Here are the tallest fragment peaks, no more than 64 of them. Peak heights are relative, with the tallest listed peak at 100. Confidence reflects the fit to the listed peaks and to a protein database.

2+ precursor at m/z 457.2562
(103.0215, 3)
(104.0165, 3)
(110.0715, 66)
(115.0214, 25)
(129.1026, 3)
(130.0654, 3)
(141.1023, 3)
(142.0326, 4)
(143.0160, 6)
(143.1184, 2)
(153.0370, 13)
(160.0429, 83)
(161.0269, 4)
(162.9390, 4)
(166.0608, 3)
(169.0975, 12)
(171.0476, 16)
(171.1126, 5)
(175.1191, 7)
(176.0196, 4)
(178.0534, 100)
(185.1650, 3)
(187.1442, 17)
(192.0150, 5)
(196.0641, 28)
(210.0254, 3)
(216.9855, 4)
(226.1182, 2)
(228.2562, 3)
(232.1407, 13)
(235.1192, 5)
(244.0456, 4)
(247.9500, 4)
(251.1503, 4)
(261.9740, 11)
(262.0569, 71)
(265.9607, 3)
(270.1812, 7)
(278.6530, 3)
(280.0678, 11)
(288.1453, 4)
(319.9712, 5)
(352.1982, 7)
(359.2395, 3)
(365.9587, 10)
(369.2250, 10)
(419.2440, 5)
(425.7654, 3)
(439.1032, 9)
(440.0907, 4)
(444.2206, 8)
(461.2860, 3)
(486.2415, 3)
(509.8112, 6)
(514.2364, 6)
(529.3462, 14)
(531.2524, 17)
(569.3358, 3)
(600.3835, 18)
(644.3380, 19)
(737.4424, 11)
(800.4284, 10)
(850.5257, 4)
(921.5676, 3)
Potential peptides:
* LGVLSPDGR (prob. 90%)
Modifications: none | Precursor mass error: -5.5 ppm | Share of listed intensity explained: 12% | Cleavages seen: 7 of 8 | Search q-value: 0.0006 | Source protein: Fatty acid synthase (LOC112463257, A0A6J1QTV7) | Location: 219-227 | Observed mass: 912.498 Da
Fragment assignments:
(103.0215, 3) (none)
(104.0165, 3) (none)
(110.0715, 66) (none)
(115.0214, 25) (none)
(129.1026, 3) (none)
(130.0654, 3) (none)
(141.1023, 3) (none)
(142.0326, 4) (none)
(143.0160, 6) (none)
(143.1184, 2) (a2)
(153.0370, 13) (none)
(160.0429, 83) (none)
(161.0269, 4) (none)
(162.9390, 4) (none)
(166.0608, 3) (none)
(169.0975, 12) (none)
(171.0476, 16) (none)
(171.1126, 5) (b2)
(175.1191, 7) (y1)
(176.0196, 4) (none)
(178.0534, 100) (none)
(185.1650, 3) (none)
(187.1442, 17) (none)
(192.0150, 5) (none)
(196.0641, 28) (none)
(210.0254, 3) (none)
(216.9855, 4) (none)
(226.1182, 2) (none)
(228.2562, 3) (none)
(232.1407, 13) (y2)
(235.1192, 5) (none)
(244.0456, 4) (none)
(247.9500, 4) (none)
(251.1503, 4) (none)
(261.9740, 11) (none)
(262.0569, 71) (none)
(265.9607, 3) (none)
(270.1812, 7) (b3)
(278.6530, 3) (none)
(280.0678, 11) (none)
(288.1453, 4) (none)
(319.9712, 5) (none)
(352.1982, 7) (none)
(359.2395, 3) (none)
(365.9587, 10) (none)
(369.2250, 10) (none)
(419.2440, 5) (none)
(425.7654, 3) (none)
(439.1032, 9) (none)
(440.0907, 4) (none)
(444.2206, 8) (y4)
(461.2860, 3) (none)
(486.2415, 3) (none)
(509.8112, 6) (none)
(514.2364, 6) (none)
(529.3462, 14) (none)
(531.2524, 17) (y5)
(569.3358, 3) (none)
(600.3835, 18) (none)
(644.3380, 19) (y6)
(737.4424, 11) (none)
(800.4284, 10) (y8)
(850.5257, 4) (none)
(921.5676, 3) (none)
Probably co-isolated: TLHPAIHAGILAR (3+), giving 352.1982 b3, 359.2395 y3, 529.3462 y5, 600.3835 y6, 737.4424 y7, 850.5257 y8, 921.5676 y9

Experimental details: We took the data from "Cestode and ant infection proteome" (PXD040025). The specimen is from Temnothorax nylanderi. Proteolysis: trypsin. Recorded with HCD fragmentation (instrument: Q Exactive HF).